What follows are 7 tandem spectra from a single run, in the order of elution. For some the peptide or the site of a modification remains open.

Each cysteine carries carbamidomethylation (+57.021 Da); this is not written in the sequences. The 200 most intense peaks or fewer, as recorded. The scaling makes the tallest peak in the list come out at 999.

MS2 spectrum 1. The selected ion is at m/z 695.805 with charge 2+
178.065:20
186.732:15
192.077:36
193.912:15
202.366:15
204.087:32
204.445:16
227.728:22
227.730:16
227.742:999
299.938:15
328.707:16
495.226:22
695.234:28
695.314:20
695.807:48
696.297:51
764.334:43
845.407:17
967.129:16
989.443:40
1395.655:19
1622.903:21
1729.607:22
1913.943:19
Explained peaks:
764.33,y7
989.44,y9 +PQ
495.23,y9^2
695.81,precursor^2
Assignment: SGQEPQPSGSCTR - 60% or something unlisted - 40%

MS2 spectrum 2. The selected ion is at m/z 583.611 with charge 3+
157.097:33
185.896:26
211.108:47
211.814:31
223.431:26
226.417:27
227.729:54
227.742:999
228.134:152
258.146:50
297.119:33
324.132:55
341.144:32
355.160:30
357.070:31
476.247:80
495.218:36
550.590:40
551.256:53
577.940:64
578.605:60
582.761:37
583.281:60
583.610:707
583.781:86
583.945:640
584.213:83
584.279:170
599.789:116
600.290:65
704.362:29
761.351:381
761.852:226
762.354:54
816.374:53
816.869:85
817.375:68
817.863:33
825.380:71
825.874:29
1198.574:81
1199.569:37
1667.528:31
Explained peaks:
476.25,y4
704.36,y6 +EV
1198.57,y11
599.79,y11^2
761.35,y14^2 +GEH
825.38,y15^2 +Q
550.59,y15^3
228.13,b2 +VQ
551.26,b5 +GEH
258.15,y2-NH3
816.37,y15-H2O^2
816.87,y15-NH3^2
211.11,b2-NH3
577.94,precursor-NH3^3
583.61,precursor^3
324.13,GEH internal
341.14,PQD internal
495.22,PGPQD internal
583.95,precursor^3 13C
584.28,precursor^3 13C2
600.29,y11^2 13C
761.85,y14^2 13C
762.35,y14^2 13C2
817.38,y15-NH3^2 13C
825.87,y15^2 13C
1199.57,y11 13C
Assignment: VQGEHPGPQDEVSNQK - 90%

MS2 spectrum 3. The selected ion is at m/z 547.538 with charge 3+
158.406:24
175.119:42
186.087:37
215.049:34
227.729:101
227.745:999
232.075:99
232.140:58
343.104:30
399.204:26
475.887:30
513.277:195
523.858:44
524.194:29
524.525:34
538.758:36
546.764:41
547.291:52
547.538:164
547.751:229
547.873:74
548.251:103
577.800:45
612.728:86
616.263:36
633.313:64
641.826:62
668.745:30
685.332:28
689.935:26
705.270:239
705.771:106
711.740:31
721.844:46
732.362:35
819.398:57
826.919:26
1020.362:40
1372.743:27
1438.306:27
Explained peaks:
175.12,y1 +R
232.14,y2 +G
616.26,y5 +CSH
1020.36,y8 +CDE
612.73,y10^2 +GF
705.27,y12^2 +GQ
523.86,y13^3 +C
232.08,b2 +AC
547.54,precursor^3
524.19,y13^3 13C
524.53,y13^3 13C2
547.87,precursor^3 13C
705.77,y12^2 13C
Assignment: ACGQGFCDECSHGR - 90%

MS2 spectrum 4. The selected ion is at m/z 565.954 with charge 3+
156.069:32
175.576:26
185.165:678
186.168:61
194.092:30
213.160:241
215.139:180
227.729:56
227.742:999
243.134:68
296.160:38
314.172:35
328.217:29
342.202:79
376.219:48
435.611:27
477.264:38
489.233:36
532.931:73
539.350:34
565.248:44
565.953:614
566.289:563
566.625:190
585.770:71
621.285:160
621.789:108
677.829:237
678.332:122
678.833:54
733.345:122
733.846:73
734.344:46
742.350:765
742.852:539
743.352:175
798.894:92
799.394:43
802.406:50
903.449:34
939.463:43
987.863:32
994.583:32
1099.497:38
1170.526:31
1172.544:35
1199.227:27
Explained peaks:
376.22,y4
477.26,y5 +T
802.41,y8 +STH
939.46,y9 +H
1099.50,y10 +C
1170.53,y11 +A
585.77,y11^2
621.29,y12^2 +A
677.83,y13^2 +I
742.35,y14^2 +E
798.89,y15^2 +I
532.93,y15^3
213.16,b2 +VI
342.20,b3 +E
733.35,y14-H2O^2
185.17,a2
565.95,precursor^3
215.14,IE-CO internal
243.13,IE internal
296.16,EIA-H2O internal
314.17,EIA internal
186.17,a2 13C
566.29,precursor^3 13C
566.63,precursor^3 13C2
621.79,y12^2 13C
678.33,y13^2 13C
678.83,y13^2 13C2
733.85,y14-H2O^2 13C
734.34,y14-H2O^2 13C2
742.85,y14^2 13C
743.35,y14^2 13C2
799.39,y15^2 13C
Assignment: VIEIAACHSTHTSAAK - 99%

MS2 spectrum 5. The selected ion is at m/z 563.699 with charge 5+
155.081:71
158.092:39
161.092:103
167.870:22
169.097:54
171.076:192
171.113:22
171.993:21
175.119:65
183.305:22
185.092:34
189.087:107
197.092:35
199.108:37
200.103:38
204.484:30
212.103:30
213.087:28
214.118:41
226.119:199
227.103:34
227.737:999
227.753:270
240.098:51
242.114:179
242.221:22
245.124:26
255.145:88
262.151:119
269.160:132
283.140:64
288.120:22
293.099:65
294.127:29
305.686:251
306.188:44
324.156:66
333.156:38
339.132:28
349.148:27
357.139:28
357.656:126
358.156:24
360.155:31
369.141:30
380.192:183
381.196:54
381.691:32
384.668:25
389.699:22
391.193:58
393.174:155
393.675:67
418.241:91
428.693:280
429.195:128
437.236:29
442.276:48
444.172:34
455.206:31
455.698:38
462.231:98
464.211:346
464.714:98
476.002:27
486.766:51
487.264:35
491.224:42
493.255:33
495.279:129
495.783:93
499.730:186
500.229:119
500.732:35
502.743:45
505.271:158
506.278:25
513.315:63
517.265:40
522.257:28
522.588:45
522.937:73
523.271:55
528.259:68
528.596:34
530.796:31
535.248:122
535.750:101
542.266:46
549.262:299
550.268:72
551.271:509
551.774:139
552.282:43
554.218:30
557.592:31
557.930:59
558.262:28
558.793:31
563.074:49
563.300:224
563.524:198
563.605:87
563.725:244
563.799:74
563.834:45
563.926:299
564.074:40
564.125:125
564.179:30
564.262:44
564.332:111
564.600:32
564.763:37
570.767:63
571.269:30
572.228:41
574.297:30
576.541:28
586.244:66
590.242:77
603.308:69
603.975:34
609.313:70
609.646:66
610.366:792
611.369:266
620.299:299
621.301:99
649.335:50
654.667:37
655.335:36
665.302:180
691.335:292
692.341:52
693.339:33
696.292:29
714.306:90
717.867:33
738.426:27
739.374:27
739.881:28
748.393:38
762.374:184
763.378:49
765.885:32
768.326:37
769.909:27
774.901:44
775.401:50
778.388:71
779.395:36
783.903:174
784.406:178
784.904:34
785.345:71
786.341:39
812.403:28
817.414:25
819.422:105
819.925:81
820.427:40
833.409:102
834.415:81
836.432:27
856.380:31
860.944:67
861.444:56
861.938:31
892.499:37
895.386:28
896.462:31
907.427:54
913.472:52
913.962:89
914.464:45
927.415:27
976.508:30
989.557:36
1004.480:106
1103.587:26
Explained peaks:
175.12,y1 +R
442.28,y4 +GLP
513.32,y5 +A
610.37,y6 +P
305.69,y6^2
738.43,y7 +Q
418.24,y8^2 +P
892.50,y9 +G
989.56,y10 +P
495.28,y10^2
530.80,y11^2 +A
189.09,b2 +ST
609.31,b20^3
158.09,y1-NH3
255.15,y2-NH3
486.77,y10-NH3^2
171.08,b2-H2O
242.11,b3-H2O
161.09,a2
226.12,PAG internal
283.14,QPG internal
380.19,PQPG internal
306.19,y6^2 13C
381.20,PQPG internal 13C
487.26,y10-NH3^2 13C
495.78,y10^2 13C
609.65,b20^3 13C
611.37,y6 13C
Assignment: STAPAASHPAGKPQPGPTTAPGPQPAGLPR - 90%
Likely interfering peptide: QQEEAQAAAAAASAESR (3+, m/z 563.60): y2 262.15, y3 391.19, y4 462.23, y5 549.26, b5 586.24, y6 620.30, y7 691.34, b6 714.31, y8 762.37, b7 785.35, y9 833.41, b8 856.38, b9 927.42

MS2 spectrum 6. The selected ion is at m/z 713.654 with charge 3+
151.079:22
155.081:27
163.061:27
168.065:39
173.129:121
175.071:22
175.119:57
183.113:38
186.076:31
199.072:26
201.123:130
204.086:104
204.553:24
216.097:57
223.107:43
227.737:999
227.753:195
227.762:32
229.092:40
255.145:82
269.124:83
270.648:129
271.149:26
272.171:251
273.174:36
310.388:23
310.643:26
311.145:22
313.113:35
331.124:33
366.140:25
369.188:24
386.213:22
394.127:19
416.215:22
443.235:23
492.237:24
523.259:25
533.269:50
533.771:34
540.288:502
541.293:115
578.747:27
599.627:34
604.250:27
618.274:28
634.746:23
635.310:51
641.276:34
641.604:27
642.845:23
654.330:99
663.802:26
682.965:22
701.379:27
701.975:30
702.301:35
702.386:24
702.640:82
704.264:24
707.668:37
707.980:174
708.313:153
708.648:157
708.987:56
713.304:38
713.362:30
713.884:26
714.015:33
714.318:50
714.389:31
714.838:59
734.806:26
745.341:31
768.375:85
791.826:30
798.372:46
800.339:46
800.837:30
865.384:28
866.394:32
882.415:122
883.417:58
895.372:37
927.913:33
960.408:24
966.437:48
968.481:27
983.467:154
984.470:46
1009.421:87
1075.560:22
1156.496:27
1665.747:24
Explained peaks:
175.12,y1 +R
272.17,y2 +P
386.21,y3 +N
443.24,y4 +G
540.29,y5 +P
270.65,y5^2
654.33,y6 +N
768.38,y7 +N
882.42,y8 +N
983.47,y9 +T
492.24,y9^2
201.12,b2 +LS
416.22,b4 +SQ
618.27,b6 +DS
895.37,b8 +YN
1009.42,b9 +N
1156.50,b10 +F
255.15,y2-NH3
369.19,y3-NH3
523.26,y5-NH3
865.38,y8-NH3
966.44,y9-NH3
183.11,b2-H2O
173.13,a2
707.98,precursor-NH3^3
155.08,PG internal
175.07,SS internal
216.10,SQ internal
229.09,NN internal
269.12,NPG internal
313.11,SQD-H2O internal
331.12,SQD internal
271.15,y5^2 13C
273.17,y2 13C
541.29,y5 13C
708.31,precursor-NH3^3 13C
708.65,precursor-NH3^3 13C2
708.99,precursor-NH3^3 13C3
883.42,y8 13C
984.47,y9 13C
Assignment: LSSQDSYNNFTNNNPGNPR - 99%

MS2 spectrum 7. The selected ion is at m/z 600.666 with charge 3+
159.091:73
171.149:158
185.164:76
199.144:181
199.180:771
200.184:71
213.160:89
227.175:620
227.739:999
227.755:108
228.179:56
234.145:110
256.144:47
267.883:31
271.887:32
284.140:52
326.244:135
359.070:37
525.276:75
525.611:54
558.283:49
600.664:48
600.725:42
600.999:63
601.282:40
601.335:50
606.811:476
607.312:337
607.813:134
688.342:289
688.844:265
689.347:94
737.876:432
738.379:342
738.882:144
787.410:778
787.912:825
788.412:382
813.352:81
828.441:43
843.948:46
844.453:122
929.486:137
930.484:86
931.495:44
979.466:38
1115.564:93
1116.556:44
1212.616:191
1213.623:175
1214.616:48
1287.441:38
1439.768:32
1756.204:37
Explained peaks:
234.15,y2 +SK
828.44,y6
929.49,y7 +T
1115.56,y8 +W
558.28,y8^2
1212.62,y9 +P
606.81,y9^2
688.34,y10^2 +Y
737.88,y11^2 +V
787.41,y12^2 +V
525.28,y12^3
843.95,y13^2 +L
227.18,b2 +LL
326.24,b3 +V
199.18,a2
600.66,precursor^3
171.15,VV-CO internal
185.16,LV-CO internal
199.14,VV internal
213.16,LV internal
256.14,PW-CO internal
284.14,PW internal
159.09,imm(W)
200.18,a2 13C
228.18,b2 13C
525.61,y12^3 13C
601.00,precursor^3 13C
601.34,precursor^3 13C2
607.31,y9^2 13C
607.81,y9^2 13C2
688.84,y10^2 13C
689.35,y10^2 13C2
738.38,y11^2 13C
738.88,y11^2 13C2
787.91,y12^2 13C
788.41,y12^2 13C2
930.48,y7 13C
931.50,y7 13C2
1213.62,y9 13C
1214.62,y9 13C2
Assignment: LLVVYPWTQRYFSK - 99%

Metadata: The sample was digested using trypsin. Frag. method: HCD.